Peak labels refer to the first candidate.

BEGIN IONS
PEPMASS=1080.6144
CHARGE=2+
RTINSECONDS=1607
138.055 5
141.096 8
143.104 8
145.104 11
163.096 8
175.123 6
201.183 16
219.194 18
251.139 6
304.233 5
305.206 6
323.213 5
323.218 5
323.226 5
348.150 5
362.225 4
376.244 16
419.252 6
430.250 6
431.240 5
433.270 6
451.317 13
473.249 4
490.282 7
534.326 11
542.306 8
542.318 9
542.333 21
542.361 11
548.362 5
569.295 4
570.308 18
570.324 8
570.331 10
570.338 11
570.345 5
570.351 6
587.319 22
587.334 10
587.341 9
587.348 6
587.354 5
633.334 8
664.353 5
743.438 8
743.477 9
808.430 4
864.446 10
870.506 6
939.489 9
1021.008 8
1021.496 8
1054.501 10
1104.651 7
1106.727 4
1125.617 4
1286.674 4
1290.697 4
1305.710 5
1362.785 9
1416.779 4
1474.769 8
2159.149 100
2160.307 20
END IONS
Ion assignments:
- y4, 490.282
- y5 +P, 587.334
- y8 +IAV, 870.506
- y14, 1362.785
- b1 +[iTRAQ8plex]-A, 376.244
- b2 +G, 433.270
- b3 +H, 570.331
- b11, 1290.697
- y4-17, 473.249
- y5-17, 570.308
- a3, 542.333
Likeliest peptide: [iTRAQ8plex]-AGHPMGGPAPIIAVPPAFR (prob. 90%)
Calculated mass: 2159.1981 Da; Precursor mass error: +7.5 ppm; Matched intensity: 18%; Backbone bonds with an ion: 7 of 18; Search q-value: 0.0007; Neutral mass: 2159.214 Da; Residues the ladder does not order: P4-M5, G6-I11, I12-V14, P16-R19

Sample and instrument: The sample was taken from Arachis hypogaea. The sample: run type: fraction series; material: shell; extract: high-pH reversed-phase peptide fraction; itraq channels: mixed treatment conditions. Peptides were generated by digestion with trypsin. Tandem mass spectra were obtained on TripleTOF 5600.